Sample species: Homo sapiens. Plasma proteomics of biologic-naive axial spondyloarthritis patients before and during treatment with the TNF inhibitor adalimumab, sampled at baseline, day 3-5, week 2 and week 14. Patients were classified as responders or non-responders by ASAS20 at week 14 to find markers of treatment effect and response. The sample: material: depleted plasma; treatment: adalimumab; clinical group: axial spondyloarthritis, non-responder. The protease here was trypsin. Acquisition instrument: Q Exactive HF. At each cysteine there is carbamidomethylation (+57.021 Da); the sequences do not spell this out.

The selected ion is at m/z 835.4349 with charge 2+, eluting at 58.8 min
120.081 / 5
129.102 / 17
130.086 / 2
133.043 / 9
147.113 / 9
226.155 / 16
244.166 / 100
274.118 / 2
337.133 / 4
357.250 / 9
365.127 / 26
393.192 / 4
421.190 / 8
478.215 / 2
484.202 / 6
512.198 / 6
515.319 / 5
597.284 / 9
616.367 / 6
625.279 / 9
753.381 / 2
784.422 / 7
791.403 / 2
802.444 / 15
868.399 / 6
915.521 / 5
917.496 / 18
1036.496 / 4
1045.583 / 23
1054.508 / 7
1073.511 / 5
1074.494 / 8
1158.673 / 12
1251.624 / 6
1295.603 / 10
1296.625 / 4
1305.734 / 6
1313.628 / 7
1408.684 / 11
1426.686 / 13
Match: FGCFLKDSVTGTLPK [99%]
Mods: only the fixed ones
Monoisotopic mass: 1668.8545 Da
Mass error: +0.4 ppm
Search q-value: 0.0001
Source protein: Plasma kallikrein (KLKB1, P03952)
Organism: Homo sapiens
Neutral mass: 1668.855 Da
Fragment matches:
120.081 / 5 = imm(F)
129.102 / 17 = y1-H2O
130.086 / 2 = y1-NH3
133.043 / 9 = imm(C(cam))
147.113 / 9 = y1
226.155 / 16 = y2-H2O
244.166 / 100 = y2
274.118 / 2 = ?
337.133 / 4 = a3
357.250 / 9 = y3
365.127 / 26 = b3
393.192 / 4 = ?
421.190 / 8 = int(CFL)
478.215 / 2 = b8²⁺
484.202 / 6 = a4
512.198 / 6 = b4
515.319 / 5 = y5
597.284 / 9 = a5
616.367 / 6 = y6
625.279 / 9 = b5
753.381 / 2 = b6
784.422 / 7 = ?
791.403 / 2 = ?
802.444 / 15 = ?
868.399 / 6 = b7
915.521 / 5 = ?
917.496 / 18 = y9
1036.496 / 4 = b9-H2O
1045.583 / 23 = y10
1054.508 / 7 = b9
1073.511 / 5 = ?
1074.494 / 8 = ?
1158.673 / 12 = y11
1251.624 / 6 = ?
1295.603 / 10 = b12-H2O
1296.625 / 4 = ?
1305.734 / 6 = y12
1313.628 / 7 = b12
1408.684 / 11 = b13-H2O
1426.686 / 13 = b13